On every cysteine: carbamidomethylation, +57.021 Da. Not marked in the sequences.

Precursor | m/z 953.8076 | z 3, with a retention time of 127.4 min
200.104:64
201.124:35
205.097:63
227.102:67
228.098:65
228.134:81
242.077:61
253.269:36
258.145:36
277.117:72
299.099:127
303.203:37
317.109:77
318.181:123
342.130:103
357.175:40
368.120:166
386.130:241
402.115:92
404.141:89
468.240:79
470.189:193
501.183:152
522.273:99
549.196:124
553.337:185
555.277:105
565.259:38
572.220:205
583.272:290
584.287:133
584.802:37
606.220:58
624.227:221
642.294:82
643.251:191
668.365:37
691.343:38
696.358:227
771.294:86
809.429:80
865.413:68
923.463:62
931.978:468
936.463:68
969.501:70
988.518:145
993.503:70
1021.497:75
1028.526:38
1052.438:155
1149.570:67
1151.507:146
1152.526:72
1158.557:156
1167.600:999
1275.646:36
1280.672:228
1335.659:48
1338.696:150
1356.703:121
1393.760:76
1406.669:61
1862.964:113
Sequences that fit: {"[+43.0058]-DTGSYGFLLPEDQIIPTGHETLEGVK": "40%"}
Measured neutral mass: 2858.401 Da
Peak labels:
| m/z | ion |
|---|---|
| 303.203 | y3 +GVK |
| 969.501 | y9 |
| 1167.600 | y11 +PT |
| 1393.760 | y13 +II |
| 1862.964 | y17 |
| 931.978 | y17 2+ |
| 988.518 | y18 2+ +L |
| 317.109 | b3 +[+43.0058]-DTG |
| 404.141 | b4 +S |
| 624.227 | b6 +YG |
| 771.294 | b7 +F |
| 923.463 | y17-NH3 2+ |
| 242.077 | b2-H2O |
| 299.099 | b3-H2O |
| 386.130 | b4-H2O |
| 549.196 | b5-H2O |
| 606.220 | b6-H2O |
| 205.097 | internal GF |
| 227.102 | internal PE |
| 318.181 | internal GFL |
| 342.130 | internal PED |
| 357.175 | internal DQI |
| 470.189 | internal PEDQ |
| 583.272 | internal PEDQI |
| 696.358 | internal PEDQII |

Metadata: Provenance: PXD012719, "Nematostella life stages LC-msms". This one is from Nematostella vectensis. Digestion: trypsin. Measured on Q Exactive (HCD).